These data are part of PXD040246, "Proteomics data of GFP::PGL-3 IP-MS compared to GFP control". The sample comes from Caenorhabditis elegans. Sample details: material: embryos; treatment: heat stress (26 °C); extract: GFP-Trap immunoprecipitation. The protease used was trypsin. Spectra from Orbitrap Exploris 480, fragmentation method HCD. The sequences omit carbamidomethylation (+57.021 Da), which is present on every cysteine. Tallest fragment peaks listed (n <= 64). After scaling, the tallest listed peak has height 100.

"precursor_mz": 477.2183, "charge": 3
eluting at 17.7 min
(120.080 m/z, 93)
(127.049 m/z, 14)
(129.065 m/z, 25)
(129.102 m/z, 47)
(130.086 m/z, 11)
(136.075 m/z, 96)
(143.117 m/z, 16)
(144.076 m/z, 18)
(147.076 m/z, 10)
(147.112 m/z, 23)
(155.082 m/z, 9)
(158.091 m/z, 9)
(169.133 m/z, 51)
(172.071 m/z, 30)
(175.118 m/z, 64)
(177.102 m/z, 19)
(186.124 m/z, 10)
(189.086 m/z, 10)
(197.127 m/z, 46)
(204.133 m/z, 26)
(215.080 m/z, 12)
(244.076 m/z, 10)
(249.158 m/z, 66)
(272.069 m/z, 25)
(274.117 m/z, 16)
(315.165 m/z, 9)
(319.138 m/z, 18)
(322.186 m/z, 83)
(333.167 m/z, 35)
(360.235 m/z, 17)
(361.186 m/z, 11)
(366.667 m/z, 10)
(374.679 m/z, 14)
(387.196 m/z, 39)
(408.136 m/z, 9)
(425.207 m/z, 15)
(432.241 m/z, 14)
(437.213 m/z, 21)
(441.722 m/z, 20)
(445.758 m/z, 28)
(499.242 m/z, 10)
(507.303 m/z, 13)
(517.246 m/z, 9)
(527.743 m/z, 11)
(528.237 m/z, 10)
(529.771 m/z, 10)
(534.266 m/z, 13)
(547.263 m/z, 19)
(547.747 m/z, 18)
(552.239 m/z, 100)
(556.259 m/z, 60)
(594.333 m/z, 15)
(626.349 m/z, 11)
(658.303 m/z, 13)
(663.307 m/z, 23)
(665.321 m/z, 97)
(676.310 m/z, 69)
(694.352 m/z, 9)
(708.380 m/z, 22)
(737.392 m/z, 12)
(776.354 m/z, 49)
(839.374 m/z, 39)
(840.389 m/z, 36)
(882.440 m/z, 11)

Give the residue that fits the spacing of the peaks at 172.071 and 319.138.
The peaks are 147.067 apart, matching phenylalanine (F) with residue mass 147.068.

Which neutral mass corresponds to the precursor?
The m/z less the proton mass (1.00728), all multiplied by 3, is 1428.633 Da.

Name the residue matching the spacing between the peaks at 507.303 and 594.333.
The gap equals 87.030 and corresponds to serine (S), which has a residue mass of 87.032.

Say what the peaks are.
175.118 y(1)
360.235 y(3)
507.303 y(4)
594.333 y(5)
708.380 y(6)
882.440 y(8)
441.722 y(8)^2+
499.242 y(9)^2+
527.743 y(10)^2+
556.259 y(11)^2+
658.303 y(13)^2+
172.071 b(2)
319.138 b(3)
158.091 y(1)-17
547.747 y(11)-17^2+
144.076 a(2)
120.080 immonium F

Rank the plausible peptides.
NGFGGDSSNSFGKR
Estimated probability: 99%

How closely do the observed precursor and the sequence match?
The calculated m/z comes out at 477.2200, for an error of -3.6 ppm.

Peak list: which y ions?
y1, y3, y4, y5, y6, y8, y9, y10, y11 and y13.

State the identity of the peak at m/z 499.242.
The m/z 499.242 peak is y(9)^2+, meaning the last 9 residues (DSSNSFGKR), charge 2+.

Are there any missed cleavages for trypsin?
1; cleavage was missed after K13.